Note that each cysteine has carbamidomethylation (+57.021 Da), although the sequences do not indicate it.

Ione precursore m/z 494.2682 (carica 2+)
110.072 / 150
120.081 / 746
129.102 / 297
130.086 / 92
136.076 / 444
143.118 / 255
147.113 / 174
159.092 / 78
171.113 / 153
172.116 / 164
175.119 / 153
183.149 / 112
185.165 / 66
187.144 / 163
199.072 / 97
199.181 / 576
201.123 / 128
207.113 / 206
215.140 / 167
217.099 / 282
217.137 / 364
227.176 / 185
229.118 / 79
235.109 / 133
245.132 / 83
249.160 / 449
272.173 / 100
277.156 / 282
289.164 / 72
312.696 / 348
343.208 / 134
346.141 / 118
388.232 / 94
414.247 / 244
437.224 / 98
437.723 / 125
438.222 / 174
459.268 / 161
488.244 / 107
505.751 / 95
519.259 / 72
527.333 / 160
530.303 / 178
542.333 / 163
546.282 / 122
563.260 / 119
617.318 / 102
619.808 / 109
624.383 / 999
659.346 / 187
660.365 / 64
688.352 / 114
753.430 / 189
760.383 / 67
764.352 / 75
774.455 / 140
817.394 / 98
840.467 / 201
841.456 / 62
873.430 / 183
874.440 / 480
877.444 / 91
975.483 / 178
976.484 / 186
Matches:
- FSEPLAAPR, probability 0.99
Chemical formula: C45H70N12O13 | Intensity explained: 33% | Bond coverage: 8 of 8 | Protein match: Ubiquitin-like modifier-activating enzyme 1 (Uba1, Q02053) | Peptide ends: one end was not made by the enzyme | Order not fixed by the main ion series: none
Fragment ions: 120.081 [Imm-F]; 175.119 [y1]; 207.113 [a2]; 217.099 [b2-H2O]; 235.109 [b2]; 272.173 [y2]; 312.696 [y6++]; 343.208 [y3]; 346.141 [b3-H2O]; 414.247 [y4]; 527.333 [y5]; 624.383 [y6]; 753.430 [y7]; 840.467 [y8]

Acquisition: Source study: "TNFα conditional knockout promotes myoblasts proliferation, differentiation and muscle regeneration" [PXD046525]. Organism: Mus musculus. Experimental condition: material: primary myoblasts; genotype: floxed control (Tnf flox); time: 2 days differentiation; extract: cytoplasmic protein fraction. For digestion, trypsin was used. Peptides were fragmented with HCD and the spectra were recorded on Orbitrap Exploris 480.